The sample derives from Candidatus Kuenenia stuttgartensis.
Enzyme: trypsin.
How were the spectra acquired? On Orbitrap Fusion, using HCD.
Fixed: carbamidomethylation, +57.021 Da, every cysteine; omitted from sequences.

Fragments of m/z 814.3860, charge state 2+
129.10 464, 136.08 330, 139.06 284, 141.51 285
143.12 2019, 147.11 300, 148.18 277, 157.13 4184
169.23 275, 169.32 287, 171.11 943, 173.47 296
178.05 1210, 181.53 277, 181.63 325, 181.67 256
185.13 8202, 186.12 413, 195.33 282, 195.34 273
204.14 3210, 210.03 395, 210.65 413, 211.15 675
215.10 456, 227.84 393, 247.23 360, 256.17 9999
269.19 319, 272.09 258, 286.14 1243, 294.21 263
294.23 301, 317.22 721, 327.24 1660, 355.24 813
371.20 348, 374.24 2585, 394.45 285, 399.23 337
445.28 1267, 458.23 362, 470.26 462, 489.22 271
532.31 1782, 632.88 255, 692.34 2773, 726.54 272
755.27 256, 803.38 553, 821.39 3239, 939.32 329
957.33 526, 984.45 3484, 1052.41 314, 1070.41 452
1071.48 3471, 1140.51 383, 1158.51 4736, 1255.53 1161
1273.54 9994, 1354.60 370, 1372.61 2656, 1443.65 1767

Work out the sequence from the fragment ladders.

Since the precursor at m/z 814.3860 has charge 2+, its neutral mass is 1626.757 Da.

y ions: C-terminus first, starting mass water plus a proton (19.018):
y1 147.11: +128.09 = K
y2 204.14: +57.03 = G
y3 317.22: +113.08 = L/I
y4 374.24: +57.02 = G
y5 445.28: +71.04 = A
y6 532.31: +87.03 = S
y7 692.34: +160.03 = C(+57.02)
y8 821.39: +129.05 = E
y9 984.45: +163.06 = Y
y10 1071.48: +87.03 = S
y11 1158.51: +87.03 = S
y12 1273.54: +115.03 = D
y13 1372.61: +99.07 = V
y14 1443.65: +71.04 = A
From: last y ion; to: whole peptide (MH+); difference: 184.11 = maybe A + L/I; order not shown

b series, N-terminal residue first, counted from a proton (1.007):
b2 185.13: +184.12 = maybe A + L/I; order not shown
b3 256.17: +71.04 = A
b4 355.24: +99.07 = V
b5 470.26: +115.02 = D

Reading, N- to C-terminus: <184.12>AVDSSYECSAGLGK (unresolved stretches are given as masses). Read L as L or I.

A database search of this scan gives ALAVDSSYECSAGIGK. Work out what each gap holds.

Gap 184.12 -> AL (184.121)
Total: 1626.756 Da calculated, 1626.757 Da from the precursor.

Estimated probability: 99%
Annotated peaks: 129.10: y(1)-H2O, 136.08: Imm-Y, 143.12: int. AV-CO, 147.11: y(1), 157.13: a(2), 171.11: int. AV, 185.13: b(2), 186.12: y(2)-H2O, 204.14: y(2), 215.10: int. VD, 256.17: b(3), 286.14: int. AVD, 317.22: y(3), 327.24: a(4), 355.24: b(4), 374.24: y(4), 399.23: int. LAVD, 445.28: y(5), 470.26: b(5), 532.31: y(6), 692.34: y(7), 803.38: y(8)-H2O, 821.39: y(8), 984.45: y(9), 1071.48: y(10), 1140.51: y(11)-H2O, 1158.51: y(11), 1255.53: y(12)-H2O, 1273.54: y(12), 1354.60: y(13)-H2O, 1372.61: y(13), 1443.65: y(14)